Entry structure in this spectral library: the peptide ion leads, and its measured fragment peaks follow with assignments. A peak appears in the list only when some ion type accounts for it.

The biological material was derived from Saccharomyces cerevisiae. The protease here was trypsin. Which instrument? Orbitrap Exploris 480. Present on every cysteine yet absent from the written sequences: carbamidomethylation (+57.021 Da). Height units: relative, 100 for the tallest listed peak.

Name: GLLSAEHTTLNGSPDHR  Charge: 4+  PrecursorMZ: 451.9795
110.072	15	immonium H
143.118	100	a2
159.076	4	int(SA)
171.113	20	b2
173.128	8	int(LS-CO)
175.119	20	y1
201.123	7	int(LS)
213.087	3	int(PD)
239.114	6	int(HT)
253.627	3	y4-H2O(2+)
262.633	23	y4(2+)
267.109	5	int(EH)
294.167	7	y2-H2O
312.178	98	y2
427.205	6	y3
524.258	48	y4
611.289	3	y5
650.306	3	y6-H2O
668.310	16	y6
752.349	3	y14-H2O(2+)
761.354	4	y14(2+)
782.354	13	y7
996.481	4	y9
1097.539	3	y10
ID confidence: confident